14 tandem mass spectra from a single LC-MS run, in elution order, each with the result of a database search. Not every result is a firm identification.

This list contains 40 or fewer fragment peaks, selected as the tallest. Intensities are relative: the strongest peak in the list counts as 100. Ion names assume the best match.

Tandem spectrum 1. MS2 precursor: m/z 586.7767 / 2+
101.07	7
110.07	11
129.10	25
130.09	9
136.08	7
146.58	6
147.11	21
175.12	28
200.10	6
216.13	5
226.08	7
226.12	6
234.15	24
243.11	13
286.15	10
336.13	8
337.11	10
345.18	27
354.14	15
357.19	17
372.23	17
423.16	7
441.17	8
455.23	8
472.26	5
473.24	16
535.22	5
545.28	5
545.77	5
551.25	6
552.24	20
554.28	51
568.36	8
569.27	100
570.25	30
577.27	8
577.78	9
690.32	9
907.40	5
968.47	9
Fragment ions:
* 554.28 = precursor-CH4SO²⁺
* 129.10 = y1-H2O
* 234.15 = y2
* 147.11 = y1
* 577.78 = precursor-H2O²⁺ M+1
* 690.32 = b5
* 130.09 = y1-NH3
* 577.27 = precursor-H2O²⁺
* 101.07 = immonium Q
* 216.13 = y2-H2O
Peptide call: RFEQEM(+15.99)TSK selected as M+1
Confidence: 80%

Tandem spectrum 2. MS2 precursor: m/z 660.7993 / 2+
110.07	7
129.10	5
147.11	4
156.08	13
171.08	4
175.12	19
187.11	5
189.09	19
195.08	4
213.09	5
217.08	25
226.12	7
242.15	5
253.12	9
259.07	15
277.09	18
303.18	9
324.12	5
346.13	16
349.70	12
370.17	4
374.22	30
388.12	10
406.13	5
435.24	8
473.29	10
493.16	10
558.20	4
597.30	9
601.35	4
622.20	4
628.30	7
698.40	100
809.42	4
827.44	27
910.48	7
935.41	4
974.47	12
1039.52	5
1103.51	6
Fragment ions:
* 698.40 = y6
* 374.22 = y3
* 827.44 = y7
* 217.08 = b2
* 175.12 = y1
* 189.09 = a2
* 277.09 = int EM(+15.99)
* 346.13 = b3
* 259.07 = int EM(+15.99)-H2O
* 974.47 = y8
* 349.70 = y6²⁺
* 493.16 = b4
* 473.29 = y4
* 388.12 = int EEM(+15.99)-H2O
* 303.18 = y2
* 628.30 = precursor-CH4SO²⁺
* 226.12 = int PQ
* 910.48 = y8-CH4SO
* 1103.51 = y9
* 406.13 = int EEM(+15.99)
* 1039.52 = y9-CH4SO
* 558.20 = b5-CH4SO
* 622.20 = b5
Peptide call: SEEM(+15.99)EPQVAQR selected as M+1
Confidence: 99%
Molecular formula: C52H86N16O22S | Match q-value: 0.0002

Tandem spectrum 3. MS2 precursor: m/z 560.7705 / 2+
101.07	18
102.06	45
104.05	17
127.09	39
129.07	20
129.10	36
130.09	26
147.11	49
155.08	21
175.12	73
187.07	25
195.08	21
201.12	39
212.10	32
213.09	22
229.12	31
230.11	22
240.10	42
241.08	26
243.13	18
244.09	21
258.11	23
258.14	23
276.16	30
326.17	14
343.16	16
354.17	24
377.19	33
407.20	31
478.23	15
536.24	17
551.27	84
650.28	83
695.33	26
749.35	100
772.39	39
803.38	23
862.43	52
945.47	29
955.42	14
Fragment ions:
* 749.35 = y6
* 551.27 = precursor-H2O²⁺
* 650.28 = y5
* 862.43 = y7
* 147.11 = y1
* 102.06 = immonium E
* 240.10 = b2-H2O
* 129.10 = y1-H2O
* 407.20 = y3
* 276.16 = y2
* 695.33 = b6-H2O
* 130.09 = y1-NH3
* 241.08 = b2-NH3
* 354.17 = b3-NH3
* 258.14 = y2-H2O
* 258.11 = b2
* 230.11 = a2
* 244.09 = int NE
* 243.13 = int EI
* 101.07 = a1
* 104.05 = immonium M
* 536.24 = y4
* 343.16 = int VNE
* 955.42 = b8-H2O
Peptide call: QEIVNEMEK selected as M+1
Confidence: 99%
Molecular formula: C46H78N12O18S | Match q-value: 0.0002

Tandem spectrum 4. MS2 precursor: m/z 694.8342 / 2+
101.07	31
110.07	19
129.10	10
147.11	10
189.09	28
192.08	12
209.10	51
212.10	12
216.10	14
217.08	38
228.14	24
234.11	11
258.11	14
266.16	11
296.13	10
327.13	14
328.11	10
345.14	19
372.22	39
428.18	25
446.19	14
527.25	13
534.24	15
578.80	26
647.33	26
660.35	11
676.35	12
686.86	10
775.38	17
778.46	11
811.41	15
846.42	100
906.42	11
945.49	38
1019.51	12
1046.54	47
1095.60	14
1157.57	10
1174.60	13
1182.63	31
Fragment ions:
* 217.08 = y2-NH3
* 101.07 = immonium Q
* 228.14 = b2
* 345.14 = y3-H2O
* 216.10 = y2-H2O
* 234.11 = y2
Peptide call: VQGEAVSNIQENT
Confidence: 60%

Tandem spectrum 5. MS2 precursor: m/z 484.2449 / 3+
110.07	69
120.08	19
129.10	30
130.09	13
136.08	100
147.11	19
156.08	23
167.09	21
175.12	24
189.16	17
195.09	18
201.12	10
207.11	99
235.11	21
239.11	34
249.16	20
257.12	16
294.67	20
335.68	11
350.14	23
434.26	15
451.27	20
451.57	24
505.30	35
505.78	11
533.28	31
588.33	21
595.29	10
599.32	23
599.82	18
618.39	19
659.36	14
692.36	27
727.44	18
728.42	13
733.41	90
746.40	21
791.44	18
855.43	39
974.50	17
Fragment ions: -
Peptide call: no peptide assigned

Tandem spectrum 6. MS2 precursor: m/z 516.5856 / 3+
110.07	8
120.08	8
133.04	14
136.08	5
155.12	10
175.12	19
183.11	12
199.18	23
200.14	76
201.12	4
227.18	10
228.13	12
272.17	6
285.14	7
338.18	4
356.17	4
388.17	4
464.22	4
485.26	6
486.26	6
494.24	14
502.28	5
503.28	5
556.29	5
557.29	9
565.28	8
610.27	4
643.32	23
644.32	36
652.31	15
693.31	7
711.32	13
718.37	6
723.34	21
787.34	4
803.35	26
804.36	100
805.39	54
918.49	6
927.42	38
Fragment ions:
* 723.34 = y7
* 175.12 = y1
* 652.31 = y6
* 494.24 = y4
* 711.32 = b7
* 120.08 = immonium F
* 110.07 = immonium H
* 565.28 = y5
* 285.14 = b2
* 693.31 = b7-H2O
* 356.17 = b7²⁺
* 610.27 = b6
Peptide call: FHPGGNTLASAGFDR selected as M+1
Confidence: 99%
Molecular formula: C68H99N21O21 | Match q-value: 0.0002

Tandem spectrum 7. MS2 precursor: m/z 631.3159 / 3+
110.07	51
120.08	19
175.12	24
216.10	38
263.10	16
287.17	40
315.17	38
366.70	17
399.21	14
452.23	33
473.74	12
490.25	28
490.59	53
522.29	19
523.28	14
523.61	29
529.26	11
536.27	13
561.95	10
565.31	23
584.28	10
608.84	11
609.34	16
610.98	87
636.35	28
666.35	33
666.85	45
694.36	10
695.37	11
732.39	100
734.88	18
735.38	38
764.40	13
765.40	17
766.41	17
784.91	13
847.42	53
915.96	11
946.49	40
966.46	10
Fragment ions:
* 110.07 = immonium H
* 452.23 = y3
* 636.35 = y5
* 175.12 = y1
* 565.31 = y4
* 120.08 = immonium F
* 764.40 = y6
* 584.28 = b4
* 966.46 = y8
Peptide call: IFH(+57.02)ELTQSDQALYNR
Confidence: 50%
Could also be: IFHE(+57.02)LTQSDQALYNR [10%]; (+57.02)-IFHELTQSDQALYNR [10%]
The doubt is over which residue is modified.

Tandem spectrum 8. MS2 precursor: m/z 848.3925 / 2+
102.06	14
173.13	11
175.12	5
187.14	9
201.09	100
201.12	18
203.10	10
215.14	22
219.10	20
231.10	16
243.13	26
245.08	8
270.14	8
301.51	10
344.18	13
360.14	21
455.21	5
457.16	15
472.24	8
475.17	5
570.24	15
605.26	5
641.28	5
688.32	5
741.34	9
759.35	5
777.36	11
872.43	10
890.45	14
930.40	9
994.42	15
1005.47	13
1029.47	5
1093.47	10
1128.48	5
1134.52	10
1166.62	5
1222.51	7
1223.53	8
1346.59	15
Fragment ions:
* 201.09 = y2-H2O
* 243.13 = int LE
* 215.14 = int TL
* 360.14 = int EET
* 219.10 = y2
* 201.12 = b2
* 231.10 = int ET
* 1346.59 = b13-H2O
* 890.45 = b9
* 102.06 = immonium E
* 344.18 = int ETL
* 1005.47 = b10
* 777.36 = b8
* 173.13 = a2
* 872.43 = b9-H2O
* 1134.52 = b11
* 203.10 = int TT
* 187.14 = int TL-CO
* 245.08 = int DE
* 472.24 = b5-H2O
* 270.14 = b3-H2O
* 688.32 = b7-H2O
* 475.17 = int DEET
* 759.35 = b8-H2O
Peptide call: VTSTTSEALDEETLEA
Confidence: 90%
Molecular formula: C69H114N16O33 | Mass error: -1.8 ppm | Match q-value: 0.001 | Specificity: one end was not made by the enzyme

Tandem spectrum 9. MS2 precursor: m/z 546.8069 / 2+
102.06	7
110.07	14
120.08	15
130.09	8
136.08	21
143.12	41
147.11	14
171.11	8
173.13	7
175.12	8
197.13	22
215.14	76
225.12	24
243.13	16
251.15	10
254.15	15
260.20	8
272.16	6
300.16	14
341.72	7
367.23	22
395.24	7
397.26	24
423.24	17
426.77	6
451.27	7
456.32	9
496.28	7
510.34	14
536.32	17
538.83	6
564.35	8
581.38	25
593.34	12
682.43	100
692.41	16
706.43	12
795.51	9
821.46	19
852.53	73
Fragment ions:
* 136.08 = immonium Y
* 821.46 = y6
* 692.41 = y5
* 254.15 = b3-H2O
* 564.35 = y4
* 175.12 = y1
* 451.27 = y3
* 102.06 = immonium E
* 272.16 = b3
Peptide call: ASLEQLYLR
Confidence: 80%
Could also be: TLGELQLYR [10%]
Different peptides fit this precursor.

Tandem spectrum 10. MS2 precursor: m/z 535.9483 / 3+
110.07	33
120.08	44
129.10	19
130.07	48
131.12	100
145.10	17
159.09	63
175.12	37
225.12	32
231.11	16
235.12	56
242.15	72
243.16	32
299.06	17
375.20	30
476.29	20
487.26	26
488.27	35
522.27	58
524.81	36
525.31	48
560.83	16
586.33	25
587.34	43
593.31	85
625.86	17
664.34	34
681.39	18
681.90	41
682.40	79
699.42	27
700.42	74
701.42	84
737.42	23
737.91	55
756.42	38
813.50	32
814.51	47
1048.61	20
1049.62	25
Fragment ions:
* 593.31 = y5
* 159.09 = immonium W
* 522.27 = y4
* 120.08 = immonium F
* 756.42 = b7
* 175.12 = y1
* 664.34 = y6
* 375.20 = y3
* 145.10 = a2
Peptide call: TAVK(+57.02)AIDWAAFAER
Confidence: 30%

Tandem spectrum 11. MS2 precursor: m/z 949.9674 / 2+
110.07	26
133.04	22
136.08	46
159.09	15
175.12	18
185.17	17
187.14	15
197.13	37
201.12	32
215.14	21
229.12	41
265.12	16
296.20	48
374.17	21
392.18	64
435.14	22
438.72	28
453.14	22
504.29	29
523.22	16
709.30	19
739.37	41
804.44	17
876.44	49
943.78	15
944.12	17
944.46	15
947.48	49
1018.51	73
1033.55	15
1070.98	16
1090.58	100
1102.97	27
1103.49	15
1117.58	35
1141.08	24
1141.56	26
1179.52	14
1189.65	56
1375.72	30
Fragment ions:
* 1090.58 = y10
* 392.18 = b3
* 1189.65 = y11
* 876.44 = y15-NH3²⁺
* 136.08 = immonium Y
* 229.12 = b2
* 201.12 = a2
* 1375.72 = y12
* 374.17 = b3-H2O
* 709.30 = b5
* 804.44 = y7
* 523.22 = b4
* 159.09 = immonium W
* 1033.55 = y9
Peptide call: EVYMWVGTQTSQVEIK selected as M+1
Confidence: 90%
Molecular formula: C85H132N20O27S | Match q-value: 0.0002

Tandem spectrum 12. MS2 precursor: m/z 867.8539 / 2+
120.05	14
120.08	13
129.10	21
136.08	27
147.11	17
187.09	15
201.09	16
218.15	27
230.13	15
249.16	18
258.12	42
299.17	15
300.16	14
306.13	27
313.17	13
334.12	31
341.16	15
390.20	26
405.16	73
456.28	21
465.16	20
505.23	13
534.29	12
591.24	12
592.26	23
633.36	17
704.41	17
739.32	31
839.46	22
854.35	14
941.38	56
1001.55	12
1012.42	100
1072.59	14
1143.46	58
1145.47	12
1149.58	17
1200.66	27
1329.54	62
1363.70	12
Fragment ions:
* 1012.42 = y10
* 405.16 = b3
* 1329.54 = y12
* 1143.46 = y11
* 941.38 = y9
* 258.12 = b2
* 334.12 = int WM(+15.99)
* 739.32 = y7
* 218.15 = y2
* 306.13 = int WM(+15.99)-CO
* 390.20 = y4
* 592.26 = y6
* 129.10 = y1-H2O
* 465.16 = int M(+15.99)WM
* 147.11 = y1
* 230.13 = a2
* 341.16 = b3-CH4SO
* 854.35 = y8
* 505.23 = y5
* 120.08 = immonium F
* 591.24 = b4
Peptide call: AWM(+15.99)WMASDFSDGDAK selected as M+1
Confidence: 99%
Molecular formula: C76H104N18O25S2 | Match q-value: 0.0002

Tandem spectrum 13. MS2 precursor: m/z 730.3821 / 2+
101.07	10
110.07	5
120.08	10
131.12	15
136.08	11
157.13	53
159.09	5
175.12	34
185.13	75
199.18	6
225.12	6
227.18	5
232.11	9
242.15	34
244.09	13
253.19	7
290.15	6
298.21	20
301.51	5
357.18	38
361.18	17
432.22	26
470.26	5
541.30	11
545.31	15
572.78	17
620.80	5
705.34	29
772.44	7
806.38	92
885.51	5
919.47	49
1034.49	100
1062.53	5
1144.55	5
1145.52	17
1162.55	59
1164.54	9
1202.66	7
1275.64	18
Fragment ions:
* 1034.49 = y9
* 806.38 = y7
* 185.13 = b2
* 1162.55 = y10
* 157.13 = a2
* 919.47 = y8
* 357.18 = int LQD
* 175.12 = y1
* 242.15 = int LQ
* 705.34 = y6
* 432.22 = y4
* 298.21 = b3
* 1275.64 = y11
* 361.18 = y3
* 1145.52 = y10-NH3
* 572.78 = y10-H2O²⁺
* 545.31 = y5
* 244.09 = int QD
* 541.30 = b5
* 101.07 = immonium Q
* 290.15 = y2
* 199.18 = int LL-CO
* 1144.55 = y10-H2O
* 227.18 = int LL
* 470.26 = int LLQD
Peptide call: ALLQDITC(+57.02)LAADR
Confidence: 99%
Molecular formula: C61H106N18O21S | Mass error: -0.3 ppm | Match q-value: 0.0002 | Specificity: one end was not made by the enzyme

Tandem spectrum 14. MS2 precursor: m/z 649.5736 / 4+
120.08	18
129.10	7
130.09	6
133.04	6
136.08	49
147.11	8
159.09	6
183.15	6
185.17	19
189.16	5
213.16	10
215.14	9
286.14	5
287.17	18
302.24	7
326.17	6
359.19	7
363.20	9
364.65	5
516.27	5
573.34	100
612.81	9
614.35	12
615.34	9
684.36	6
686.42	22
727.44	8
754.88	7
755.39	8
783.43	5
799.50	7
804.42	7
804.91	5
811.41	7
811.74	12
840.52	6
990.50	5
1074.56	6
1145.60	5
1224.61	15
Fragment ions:
* 136.08 = immonium Y
* 120.08 = immonium F
* 1224.61 = y10
* 811.74 = y21³⁺ M+1
* 612.81 = y10²⁺
* 147.11 = y1
* 755.39 = y13²⁺ M+1
* 754.88 = y13²⁺
* 129.10 = y1-H2O
* 811.41 = y21³⁺
* 804.42 = y14²⁺
* 130.09 = y1-NH3
* 990.50 = y8
* 364.65 = b6²⁺
Peptide call: YPDSHQLFVGNLPHDVDK(+57.02)SELK
Confidence: 30%

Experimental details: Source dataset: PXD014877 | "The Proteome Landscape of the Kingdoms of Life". Recorded for this sample: organism: Gallus gallus; fraction: high-pH fraction 7. Protein digestion was performed with trypsin. How were the spectra acquired? On Q Exactive, using HCD.